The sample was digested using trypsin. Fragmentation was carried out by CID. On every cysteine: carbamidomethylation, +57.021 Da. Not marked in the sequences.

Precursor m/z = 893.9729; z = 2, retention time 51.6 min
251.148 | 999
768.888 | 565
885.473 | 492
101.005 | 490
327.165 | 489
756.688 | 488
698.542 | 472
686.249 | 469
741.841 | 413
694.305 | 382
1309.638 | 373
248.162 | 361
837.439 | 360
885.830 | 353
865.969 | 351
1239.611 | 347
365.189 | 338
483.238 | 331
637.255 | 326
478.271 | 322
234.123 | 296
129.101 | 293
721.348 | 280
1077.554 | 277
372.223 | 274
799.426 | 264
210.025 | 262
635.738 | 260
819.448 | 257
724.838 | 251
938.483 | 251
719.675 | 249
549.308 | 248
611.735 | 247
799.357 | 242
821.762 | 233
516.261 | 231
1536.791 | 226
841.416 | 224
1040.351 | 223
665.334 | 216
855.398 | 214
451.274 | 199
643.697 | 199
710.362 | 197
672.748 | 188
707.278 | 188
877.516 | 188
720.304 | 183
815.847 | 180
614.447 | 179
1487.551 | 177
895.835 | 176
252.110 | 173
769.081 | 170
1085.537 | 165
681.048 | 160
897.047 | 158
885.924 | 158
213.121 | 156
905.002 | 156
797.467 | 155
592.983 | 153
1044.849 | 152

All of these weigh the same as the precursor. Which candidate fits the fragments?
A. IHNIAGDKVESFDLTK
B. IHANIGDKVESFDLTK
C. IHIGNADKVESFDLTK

It's A: IHNIAGDKVESFDLTK. b and y ions matched to peaks: 11 for A, 9 for B and 8 for C.

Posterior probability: 99%
Annotation:
b2: 251.148
y14²⁺: 768.888
y12: 1309.638
y2: 248.162
b3: 365.189
b4: 478.271
y1-H2O: 129.101
b7: 721.348
b10: 1077.554
y8: 938.483
b5: 549.308
y14: 1536.791
y6: 710.362